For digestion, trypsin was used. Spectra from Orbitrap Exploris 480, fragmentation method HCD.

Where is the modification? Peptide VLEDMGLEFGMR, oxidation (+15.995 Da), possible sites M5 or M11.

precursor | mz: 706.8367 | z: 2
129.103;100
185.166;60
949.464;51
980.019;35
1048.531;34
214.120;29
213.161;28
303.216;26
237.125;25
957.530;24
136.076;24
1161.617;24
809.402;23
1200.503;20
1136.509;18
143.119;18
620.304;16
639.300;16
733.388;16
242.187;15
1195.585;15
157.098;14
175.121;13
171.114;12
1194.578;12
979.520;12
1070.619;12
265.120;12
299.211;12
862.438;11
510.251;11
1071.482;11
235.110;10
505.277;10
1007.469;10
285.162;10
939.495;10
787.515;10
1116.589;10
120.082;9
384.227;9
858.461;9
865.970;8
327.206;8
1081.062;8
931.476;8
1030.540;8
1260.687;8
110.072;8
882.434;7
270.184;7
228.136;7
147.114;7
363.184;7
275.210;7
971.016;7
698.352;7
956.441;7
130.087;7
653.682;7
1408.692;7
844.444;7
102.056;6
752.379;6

There is a fit between y4 at 510.251, y5 at 639.300 and y7 at 809.402 and M5, and none between y4 at 510.251, y5 at 639.300 and y7 at 809.402 and M11. Localized to M5: VLEDM(ox)GLEFGMR.

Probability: 99%
What each peak is:
m/z 175.121: y1
m/z 363.184: y3
m/z 510.251: y4
m/z 639.300: y5
m/z 752.379: y6
m/z 809.402: y7
m/z 956.441: y8
m/z 1071.482: y9
m/z 1200.503: y10
m/z 213.161: b2
m/z 1007.469: y9-CH4SO
m/z 1136.509: y10-CH4SO
m/z 185.166: a2
m/z 102.056: imm E
m/z 120.082: imm F